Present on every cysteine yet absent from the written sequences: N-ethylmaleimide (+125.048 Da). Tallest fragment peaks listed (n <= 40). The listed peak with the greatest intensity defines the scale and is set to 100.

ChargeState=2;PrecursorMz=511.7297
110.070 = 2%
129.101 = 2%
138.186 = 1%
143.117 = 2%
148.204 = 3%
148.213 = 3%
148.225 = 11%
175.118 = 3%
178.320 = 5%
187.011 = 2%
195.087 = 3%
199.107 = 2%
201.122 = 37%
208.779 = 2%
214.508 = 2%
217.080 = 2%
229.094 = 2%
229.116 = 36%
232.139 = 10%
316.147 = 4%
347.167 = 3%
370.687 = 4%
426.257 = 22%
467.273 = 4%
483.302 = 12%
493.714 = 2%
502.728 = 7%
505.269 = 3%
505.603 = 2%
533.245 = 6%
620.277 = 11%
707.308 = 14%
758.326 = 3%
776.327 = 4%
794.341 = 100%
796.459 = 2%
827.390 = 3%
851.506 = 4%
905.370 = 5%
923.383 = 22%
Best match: VESSSWDGR
P(correct): 99%
Other contenders: none in contention
Modified residues: none
Calculated mass: 1021.4465 Da
Matched intensity: 72%
Cleavages seen: 8 of 8
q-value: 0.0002
Fragment annotation: 175.118: y1 | 232.139: y2 | 347.167: y3 | 533.245: y4 | 620.277: y5 | 707.308: y6 | 794.341: y7 | 923.383: y8 | 229.116: b2 | 316.147: b3 | 776.327: y7-H2O | 905.370: y8-H2O | 201.122: a2 | 502.728: precursor-H2O 2+ | 217.080: int(ES)

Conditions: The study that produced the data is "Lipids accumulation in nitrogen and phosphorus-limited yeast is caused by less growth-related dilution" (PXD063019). Organisms in this study: Yarrowia lipolytica and Rhodotorula toruloides. The sample: strain: IFO0880; material: cells; method: label-free data-dependent acquisition, Orbitrap Fusion Lumos. The proteins were cleaved with trypsin. MS/MS fragmentation: HCD.